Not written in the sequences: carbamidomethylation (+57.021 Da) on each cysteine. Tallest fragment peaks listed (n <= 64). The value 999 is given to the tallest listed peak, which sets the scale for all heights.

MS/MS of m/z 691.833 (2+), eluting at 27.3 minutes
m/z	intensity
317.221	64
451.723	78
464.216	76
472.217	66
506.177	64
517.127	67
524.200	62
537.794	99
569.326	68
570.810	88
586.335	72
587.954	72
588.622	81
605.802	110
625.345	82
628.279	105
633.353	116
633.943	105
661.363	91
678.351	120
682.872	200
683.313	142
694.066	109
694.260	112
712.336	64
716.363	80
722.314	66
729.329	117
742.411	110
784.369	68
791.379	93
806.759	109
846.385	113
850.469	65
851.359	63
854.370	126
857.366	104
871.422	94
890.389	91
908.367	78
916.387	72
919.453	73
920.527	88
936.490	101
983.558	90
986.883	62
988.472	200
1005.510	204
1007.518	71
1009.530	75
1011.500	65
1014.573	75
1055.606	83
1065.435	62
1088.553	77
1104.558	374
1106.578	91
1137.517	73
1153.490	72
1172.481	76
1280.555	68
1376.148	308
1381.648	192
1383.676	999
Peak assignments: 317.221 (y3), 661.363 (y7), 936.490 (y9), 1005.510 (y10), 1104.558 (y11), 722.314 (b6), 851.359 (b7), 908.367 (b8), 791.379 (y8-NH3), 919.453 (y9-NH3), 988.472 (y10-NH3), 890.389 (b8-H2O), 683.313 (parent-NH3++)
Candidate: DYVS[Dehydrated]QFEGSALGK
Conf.: very likely
Lower-ranked matches: none in contention
Formula: C62H91N15O21
Cleavages seen: 7 of 12
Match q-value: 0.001
Source protein: Apolipoprotein A-I (APOA1, P02647)
Protein's organism: Homo sapiens
Stretches of unproven order: D1-Y2, Q5-F6, S9-A10, L11-K13

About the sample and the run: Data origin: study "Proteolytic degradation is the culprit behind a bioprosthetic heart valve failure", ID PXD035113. Sample species: Homo sapiens. Leaflet tissue homogenised in T-PER with protease inhibitors, acetone precipitation, urea, DTT/iodoacetamide, trypsin digestion, C18 ZipTip desalting; nanoUHPLC C18 (Bruker Fifteen column), timsTOF Pro DDA-PASEF, positive mode. Digest: trypsin.